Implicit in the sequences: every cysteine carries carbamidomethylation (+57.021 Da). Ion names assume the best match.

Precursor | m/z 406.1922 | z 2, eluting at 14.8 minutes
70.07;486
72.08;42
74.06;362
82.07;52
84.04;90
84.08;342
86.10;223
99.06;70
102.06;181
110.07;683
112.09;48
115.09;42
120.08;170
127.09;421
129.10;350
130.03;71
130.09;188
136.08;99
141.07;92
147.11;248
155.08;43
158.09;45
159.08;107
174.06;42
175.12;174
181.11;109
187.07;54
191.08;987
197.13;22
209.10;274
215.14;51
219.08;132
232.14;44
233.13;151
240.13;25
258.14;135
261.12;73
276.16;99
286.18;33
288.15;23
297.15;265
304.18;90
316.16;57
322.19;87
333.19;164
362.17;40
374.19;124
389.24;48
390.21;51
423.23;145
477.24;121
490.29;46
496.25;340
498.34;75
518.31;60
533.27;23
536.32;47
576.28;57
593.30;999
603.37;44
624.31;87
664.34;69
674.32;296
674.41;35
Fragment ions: 175.12 = y1, 232.14 = y2, 333.19 = y3, 496.25 = y4, 593.30 = y5, 297.15 = y5 2+, 664.34 = y6, 219.08 = b2, 158.09 = y1-NH3, 316.16 = y3-NH3, 576.28 = y5-NH3, 288.15 = y5-H2O 2+, 155.08 = b2-CH4SO, 191.08 = a2, 374.19 = precursor-CH4SO 2+, 362.17 = int. PYT, 70.07 = imm P, 74.06 = imm T, 112.09 = imm R-NH3, 136.08 = imm Y
Peptide matches:
1. M[+15.9949]APYTGR - 0.99
Elemental formula: C34H54N10O11S; Monoisotopic mass: 810.3694 Da; Mass error: +0.5 ppm; Intensity explained: 44%; Bond coverage: 6 of 6; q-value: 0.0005; Organism: Mytilus edulis; Neutral mass: 810.370 Da
Looks chimeric with: HAITIEK [z=2] - 147.11 = y1, 209.10 = b2, 276.16 = y2, 322.19 = b3, 389.24 = y3, 423.23 = b4, 490.29 = y4, 536.32 = b5, 603.37 = y5

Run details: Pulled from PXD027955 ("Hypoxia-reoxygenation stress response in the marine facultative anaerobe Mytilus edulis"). Organism(s): Mytilus edulis. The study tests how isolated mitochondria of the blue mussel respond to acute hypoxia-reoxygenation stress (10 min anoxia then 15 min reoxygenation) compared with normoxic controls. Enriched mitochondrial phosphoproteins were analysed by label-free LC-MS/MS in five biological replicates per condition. Conditions of this sample: material: digestive gland mitochondria; extract: phosphoprotein enrichment; treatment: normoxic control. Enzyme: trypsin. Tandem mass spectra were obtained on Q Exactive.